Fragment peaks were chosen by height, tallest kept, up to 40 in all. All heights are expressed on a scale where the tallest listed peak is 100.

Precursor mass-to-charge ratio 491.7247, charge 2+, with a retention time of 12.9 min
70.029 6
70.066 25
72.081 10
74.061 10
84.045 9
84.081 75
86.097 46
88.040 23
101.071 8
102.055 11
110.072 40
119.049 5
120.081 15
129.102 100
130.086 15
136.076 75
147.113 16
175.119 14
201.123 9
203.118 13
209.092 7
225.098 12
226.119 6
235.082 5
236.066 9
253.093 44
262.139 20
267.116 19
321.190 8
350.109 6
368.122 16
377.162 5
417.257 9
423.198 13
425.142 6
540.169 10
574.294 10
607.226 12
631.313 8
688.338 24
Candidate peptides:
1. M[Oxidation]FGGPGTGSR (prob. 80%)
Observed mass: 981.435 Da
Peak labels:
70.029 6 ?
70.066 25 immonium P
72.081 10 ?
74.061 10 immonium T
84.045 9 ?
84.081 75 ?
86.097 46 ?
88.040 23 ?
101.071 8 ?
102.055 11 ?
110.072 40 ?
119.049 5 ?
120.081 15 immonium F
129.102 100 ?
130.086 15 ?
136.076 75 ?
147.113 16 ?
175.119 14 y(1)
201.123 9 ?
203.118 13 ?
209.092 7 ?
225.098 12 ?
226.119 6 ?
235.082 5 ?
236.066 9 ?
253.093 44 ?
262.139 20 ?
267.116 19 a(2)
321.190 8 ?
350.109 6 ?
368.122 16 ?
377.162 5 ?
417.257 9 ?
423.198 13 ?
425.142 6 ?
540.169 10 ?
574.294 10 y(6)
607.226 12 ?
631.313 8 y(7)
688.338 24 y(8)

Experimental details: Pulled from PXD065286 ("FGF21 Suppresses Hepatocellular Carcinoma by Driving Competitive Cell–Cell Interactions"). Sample: Canis lupus familiaris. The digesting enzyme was trypsin. Mass spectrometer: Q Exactive.